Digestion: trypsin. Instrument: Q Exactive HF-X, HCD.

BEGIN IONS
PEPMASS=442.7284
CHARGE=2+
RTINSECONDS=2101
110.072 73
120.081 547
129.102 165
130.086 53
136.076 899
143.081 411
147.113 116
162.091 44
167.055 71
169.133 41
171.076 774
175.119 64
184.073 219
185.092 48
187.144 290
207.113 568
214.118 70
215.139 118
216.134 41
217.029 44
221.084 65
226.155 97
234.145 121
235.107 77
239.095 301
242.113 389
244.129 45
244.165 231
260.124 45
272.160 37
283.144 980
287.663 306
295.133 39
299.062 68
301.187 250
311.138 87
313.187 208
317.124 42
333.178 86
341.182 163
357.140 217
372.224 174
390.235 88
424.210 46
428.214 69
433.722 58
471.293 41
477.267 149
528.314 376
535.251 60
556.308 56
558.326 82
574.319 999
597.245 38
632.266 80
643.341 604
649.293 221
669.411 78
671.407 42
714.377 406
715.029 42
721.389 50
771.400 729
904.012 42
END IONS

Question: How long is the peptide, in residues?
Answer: A total of 8 residues.

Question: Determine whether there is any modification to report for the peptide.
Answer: No modifications to list.

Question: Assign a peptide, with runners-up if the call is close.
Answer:
1. YFPSGVSK: 99%

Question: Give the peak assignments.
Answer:
mz,ion
147.113,y1
234.145,y2
390.235,y4
477.267,y5
574.319,y6
287.663,y6^2+
721.389,y7
311.138,b2
129.102,y1-18
130.086,y1-17
216.134,y2-18
372.224,y4-18
556.308,y6-18
283.144,a2
433.722,precursor-18^2+
242.113,PSG internal
244.129,SGV internal
341.182,PSGV internal
428.214,PSGVS internal
120.081,immonium F
136.076,immonium Y

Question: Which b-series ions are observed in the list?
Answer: b2.

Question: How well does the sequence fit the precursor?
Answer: We calculate m/z 442.7293, so the error is -1.9 ppm.

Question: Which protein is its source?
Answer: protein disulfide-isomerase (A0A0F7SW28), residues 217 to 224.

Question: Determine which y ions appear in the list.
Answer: y1, y2, y4, y5, y6 and y7.